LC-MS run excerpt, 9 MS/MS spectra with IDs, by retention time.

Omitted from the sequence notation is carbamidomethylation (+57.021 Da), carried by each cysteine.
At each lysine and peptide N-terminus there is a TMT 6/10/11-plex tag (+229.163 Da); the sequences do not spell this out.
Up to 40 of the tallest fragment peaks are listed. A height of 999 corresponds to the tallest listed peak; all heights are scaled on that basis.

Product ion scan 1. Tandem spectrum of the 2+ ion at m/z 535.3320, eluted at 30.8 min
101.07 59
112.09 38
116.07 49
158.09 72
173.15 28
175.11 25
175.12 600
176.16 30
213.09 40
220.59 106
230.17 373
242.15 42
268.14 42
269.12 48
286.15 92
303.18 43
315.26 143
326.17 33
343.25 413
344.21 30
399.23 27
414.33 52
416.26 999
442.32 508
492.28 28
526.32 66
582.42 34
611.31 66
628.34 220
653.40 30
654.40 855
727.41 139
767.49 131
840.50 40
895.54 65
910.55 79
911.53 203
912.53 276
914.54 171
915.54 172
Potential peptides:
1. LVPDIQR | 0.98
Theoretical neutral mass: 1068.6494 Da; Share of listed intensity explained: 78%; Measured neutral mass: 1068.649 Da; Order not shown by the fragments: P3-D4
Fragment ions:
  175.12 y1
  303.18 y2
  416.26 y3
  628.34 y5
  727.41 y6
  343.25 b1
  442.32 b2
  654.40 b4
  767.49 b5
  895.54 b6
  158.09 y1-17
  286.15 y2-17
  399.23 y3-17
  611.31 y5-17
  315.26 a1
  414.33 a2
  526.32 precursor-18^2+
  213.09 int. PD
  242.15 int. IQ
  326.17 int. PDI
  101.07 immonium Q
  112.09 immonium R-17
  230.17 whole tag

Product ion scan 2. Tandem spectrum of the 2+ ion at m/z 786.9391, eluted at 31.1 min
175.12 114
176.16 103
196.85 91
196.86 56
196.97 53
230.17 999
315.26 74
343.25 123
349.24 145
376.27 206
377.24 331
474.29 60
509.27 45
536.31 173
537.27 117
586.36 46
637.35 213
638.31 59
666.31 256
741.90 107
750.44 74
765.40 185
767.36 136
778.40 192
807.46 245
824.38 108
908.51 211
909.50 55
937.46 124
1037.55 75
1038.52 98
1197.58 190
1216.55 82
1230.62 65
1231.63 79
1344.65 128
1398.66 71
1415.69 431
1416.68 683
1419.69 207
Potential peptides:
1. IMAQGQEQGLIR | 0.90
Theoretical neutral mass: 1571.8657 Da; Share of listed intensity explained: 23%; Organism: Oceanidesulfovibrio marinus; Measured neutral mass: 1571.864 Da; Order not shown by the fragments: A3-E7, Q8-I11
Fragment ions:
  175.12 y1
  586.36 y5
  1230.62 y11
  343.25 b1
  474.29 b2
  315.26 a1
  230.17 whole tag
  1231.63 y11 M+1
Likely interfering peptide: FCETGLTCK (2+), giving y1 376.27, y2 536.31, b2 537.27, y3 637.35, b3 666.31, y4 750.44, b4 767.36, y5 807.46, b5 824.38, y6 908.51, b6 937.46, y7 1037.55, b7 1038.52, y8 1197.58

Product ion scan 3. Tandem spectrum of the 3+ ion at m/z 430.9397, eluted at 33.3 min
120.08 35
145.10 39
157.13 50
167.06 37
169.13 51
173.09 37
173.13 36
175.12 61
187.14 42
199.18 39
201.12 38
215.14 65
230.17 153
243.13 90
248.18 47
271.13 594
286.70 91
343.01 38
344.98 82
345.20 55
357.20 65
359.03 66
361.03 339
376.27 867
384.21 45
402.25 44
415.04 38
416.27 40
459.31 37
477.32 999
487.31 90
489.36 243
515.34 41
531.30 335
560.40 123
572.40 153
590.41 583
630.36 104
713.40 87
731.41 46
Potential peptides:
1. SVDVTALK | 0.99
Theoretical neutral mass: 1289.7960 Da; Share of listed intensity explained: 33%; Measured neutral mass: 1289.797 Da; Order not shown by the fragments: S1-V2
Fragment ions:
  376.27 y1
  489.36 y2
  560.40 y3
  416.27 b2
  531.30 b3
  630.36 b4
  731.41 b5
  713.40 b5-18
  230.17 whole tag

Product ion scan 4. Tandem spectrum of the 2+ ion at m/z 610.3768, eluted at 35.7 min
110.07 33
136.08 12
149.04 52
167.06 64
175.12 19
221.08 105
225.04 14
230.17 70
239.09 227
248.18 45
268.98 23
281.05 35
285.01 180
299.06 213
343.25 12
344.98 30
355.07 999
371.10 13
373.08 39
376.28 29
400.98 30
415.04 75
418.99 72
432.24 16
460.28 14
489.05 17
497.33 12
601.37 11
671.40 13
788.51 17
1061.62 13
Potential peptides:
1. IAGELMK | 0.90
Theoretical neutral mass: 1218.7412 Da; Share of listed intensity explained: 5%; Measured neutral mass: 1218.739 Da; Order not shown by the fragments: A2-M6
Fragment ions:
  376.28 y1
  343.25 b1
  601.37 precursor-18^2+
  230.17 whole tag

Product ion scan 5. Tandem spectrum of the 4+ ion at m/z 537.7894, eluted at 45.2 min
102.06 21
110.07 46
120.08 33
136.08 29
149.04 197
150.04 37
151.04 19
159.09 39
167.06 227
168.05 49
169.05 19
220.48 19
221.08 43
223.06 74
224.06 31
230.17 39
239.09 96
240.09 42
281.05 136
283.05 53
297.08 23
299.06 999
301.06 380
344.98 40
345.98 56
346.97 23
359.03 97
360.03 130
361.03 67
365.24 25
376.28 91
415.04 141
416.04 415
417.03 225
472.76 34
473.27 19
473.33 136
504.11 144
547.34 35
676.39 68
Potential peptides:
1. IGFEIDNWGNYHPK | 0.90
Theoretical neutral mass: 2147.1206 Da; Share of listed intensity explained: 13%; Measured neutral mass: 2147.128 Da; Order not shown by the fragments: I1-F3, I5-W8, G9-H12
Fragment ions:
  376.28 y1
  473.33 y2
  472.76 y6^2+
  547.34 b3
  676.39 b4
  102.06 immonium E
  110.07 immonium H
  120.08 immonium F
  136.08 immonium Y
  159.09 immonium W
  230.17 whole tag

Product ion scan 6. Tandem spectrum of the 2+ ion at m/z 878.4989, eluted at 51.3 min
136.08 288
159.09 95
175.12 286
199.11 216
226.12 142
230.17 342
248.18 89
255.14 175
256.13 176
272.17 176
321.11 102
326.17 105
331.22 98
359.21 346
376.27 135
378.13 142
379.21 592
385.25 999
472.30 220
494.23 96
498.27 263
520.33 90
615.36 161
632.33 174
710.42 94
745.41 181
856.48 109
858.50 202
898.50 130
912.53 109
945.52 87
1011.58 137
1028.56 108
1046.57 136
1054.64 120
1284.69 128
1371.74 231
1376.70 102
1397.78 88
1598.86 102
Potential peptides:
1. EICIISTPLDLPR | 0.99
Theoretical neutral mass: 1754.9803 Da; Share of listed intensity explained: 62%; Organism: Oceanidesulfovibrio marinus; Measured neutral mass: 1754.983 Da; Order not shown by the fragments: P8-D10
Fragment ions:
  175.12 y1
  272.17 y2
  385.25 y3
  710.42 y6
  898.50 y8
  1011.58 y9
  1284.69 y11
  1397.78 y12
  359.21 b1
  472.30 b2
  632.33 b3
  745.41 b4
  858.50 b5
  945.52 b6
  1046.57 b7
  1371.74 b10
  255.14 y2-17
  1028.56 b7-18
  331.22 a1
  199.11 int. TP
  326.17 int. PLD
  230.17 whole tag

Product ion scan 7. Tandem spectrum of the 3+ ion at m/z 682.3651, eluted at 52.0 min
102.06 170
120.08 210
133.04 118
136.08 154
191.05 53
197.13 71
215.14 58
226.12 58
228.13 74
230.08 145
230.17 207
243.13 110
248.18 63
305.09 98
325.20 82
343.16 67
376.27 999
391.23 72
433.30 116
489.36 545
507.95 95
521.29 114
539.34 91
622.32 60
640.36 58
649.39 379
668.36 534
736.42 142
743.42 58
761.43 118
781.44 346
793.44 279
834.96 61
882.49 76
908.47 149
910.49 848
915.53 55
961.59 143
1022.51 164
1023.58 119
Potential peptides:
1. GFSFLEINDGSCLK | 0.99
Theoretical neutral mass: 2044.0705 Da; Share of listed intensity explained: 81%; Organism: Oceanidesulfovibrio marinus; Measured neutral mass: 2044.073 Da; Order not shown by the fragments: G1-S3
Fragment ions:
  376.27 y1
  489.36 y2
  649.39 y3
  325.20 y3^2+
  736.42 y4
  793.44 y5
  908.47 y6
  1022.51 y7
  521.29 b3
  668.36 b4
  781.44 b5
  910.49 b6
  640.36 a4
  882.49 a6
  215.14 int. LE-28
  228.13 int. IN
  230.08 int. ND
  243.13 int. LE
  305.09 int. GSC
  343.16 int. IND
  102.06 immonium E
  120.08 immonium F
  133.04 immonium C(cam)
  230.17 whole tag

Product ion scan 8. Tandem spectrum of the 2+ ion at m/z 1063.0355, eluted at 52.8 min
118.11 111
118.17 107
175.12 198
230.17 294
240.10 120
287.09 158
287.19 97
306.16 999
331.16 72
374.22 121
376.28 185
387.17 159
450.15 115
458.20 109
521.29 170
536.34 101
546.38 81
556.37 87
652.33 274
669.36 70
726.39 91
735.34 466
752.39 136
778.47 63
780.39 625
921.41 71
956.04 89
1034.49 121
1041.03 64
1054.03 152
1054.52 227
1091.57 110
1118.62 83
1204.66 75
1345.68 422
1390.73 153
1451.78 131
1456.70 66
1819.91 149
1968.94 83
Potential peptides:
1. GSFMQPTILADVTNDMR | 0.99
Theoretical neutral mass: 2124.0547 Da; Share of listed intensity explained: 72%; Measured neutral mass: 2124.056 Da; Order not shown by the fragments: P6-I8, A10-D11, V12-D15
Fragment ions:
  175.12 y1
  306.16 y2
  735.34 y6
  921.41 y8
  1034.49 y9
  1345.68 y12
  287.19 b1
  374.22 b2
  521.29 b3
  652.33 b4
  780.39 b5
  1091.57 b8
  1204.66 b9
  1390.73 b11
  1819.91 b15
  1456.70 y13-17
  752.39 a5
  1054.03 precursor-18^2+
  1054.52 precursor-17^2+
  458.20 int. MQPT
  230.17 whole tag

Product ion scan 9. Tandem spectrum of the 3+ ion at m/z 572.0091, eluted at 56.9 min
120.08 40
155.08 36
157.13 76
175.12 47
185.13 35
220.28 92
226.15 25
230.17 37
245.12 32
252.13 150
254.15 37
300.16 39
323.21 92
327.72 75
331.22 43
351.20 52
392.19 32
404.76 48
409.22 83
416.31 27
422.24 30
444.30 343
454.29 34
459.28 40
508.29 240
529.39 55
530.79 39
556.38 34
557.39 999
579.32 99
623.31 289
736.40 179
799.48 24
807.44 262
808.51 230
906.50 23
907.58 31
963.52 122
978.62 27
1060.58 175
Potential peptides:
1. TLLPPGVALDVFSR | 0.99
Theoretical neutral mass: 1713.0028 Da; Share of listed intensity explained: 89%; Measured neutral mass: 1713.005 Da; Order not shown by the fragments: F12-S13
Fragment ions:
  175.12 y1
  409.22 y3
  508.29 y4
  623.31 y5
  736.40 y6
  807.44 y7
  906.50 y8
  963.52 y9
  1060.58 y10
  530.79 y10^2+
  579.32 y11^2+
  331.22 b1
  444.30 b2
  557.39 b3
  808.51 b6
  907.58 b7
  978.62 b8
  245.12 y2-17
  392.19 y3-17
  416.31 a2
  529.39 a3
  155.08 int. PG
  157.13 int. AL-28
  185.13 int. AL
  252.13 int. PPG
  254.15 int. PGV
  300.16 int. ALD
  351.20 int. PPGV
  422.24 int. PPGVA
  120.08 immonium F
  230.17 whole tag

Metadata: Organism(s): Oceanidesulfovibrio marinus. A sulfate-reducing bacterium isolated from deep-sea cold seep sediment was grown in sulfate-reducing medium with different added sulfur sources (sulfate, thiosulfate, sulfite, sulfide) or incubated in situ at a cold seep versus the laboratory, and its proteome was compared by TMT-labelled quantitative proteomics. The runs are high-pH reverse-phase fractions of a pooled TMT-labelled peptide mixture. Conditions of this sample: run type: fraction series; strain: CS1; material: cells. The enzyme used for digestion was trypsin. Run on Q Exactive Plus, fragmented with HCD.